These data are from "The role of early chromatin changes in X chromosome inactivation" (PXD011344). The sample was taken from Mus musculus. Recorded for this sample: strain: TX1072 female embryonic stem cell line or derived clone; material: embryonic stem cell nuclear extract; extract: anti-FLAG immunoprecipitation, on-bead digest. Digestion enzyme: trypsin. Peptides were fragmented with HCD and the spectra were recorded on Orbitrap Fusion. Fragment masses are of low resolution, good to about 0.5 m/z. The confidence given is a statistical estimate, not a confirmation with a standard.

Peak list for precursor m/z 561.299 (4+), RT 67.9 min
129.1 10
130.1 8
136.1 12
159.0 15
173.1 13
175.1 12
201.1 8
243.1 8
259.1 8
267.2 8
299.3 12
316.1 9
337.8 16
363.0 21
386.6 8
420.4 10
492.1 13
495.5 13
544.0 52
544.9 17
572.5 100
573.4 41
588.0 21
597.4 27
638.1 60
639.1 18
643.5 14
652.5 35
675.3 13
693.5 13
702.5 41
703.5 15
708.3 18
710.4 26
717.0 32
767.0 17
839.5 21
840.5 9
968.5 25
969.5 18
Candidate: TPRIELEEMGPSLDLVMRR - 99%
Modified residues: none | Theoretical neutral mass: 2241.1610 Da | Share of listed intensity explained: 59% | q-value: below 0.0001
Explained peaks: 572.5 (y10 2+), 638.1 (y11 2+), 544.0 (y9 2+), 702.5 (y12 2+), 597.4 (b5), 710.4 (b6), 968.5 (b8), 363.0 (y9 3+), 839.5 (b7), 969.5 (b8 isotope), 767.0 (y13 2+), 337.8 (y5 2+), 495.5 (y8 2+), 693.5 (y12-H2O 2+ or b6-NH3), 175.1 (y1), 299.3 (b5 2+), 420.4 (b7 2+), 840.5 (b7 isotope)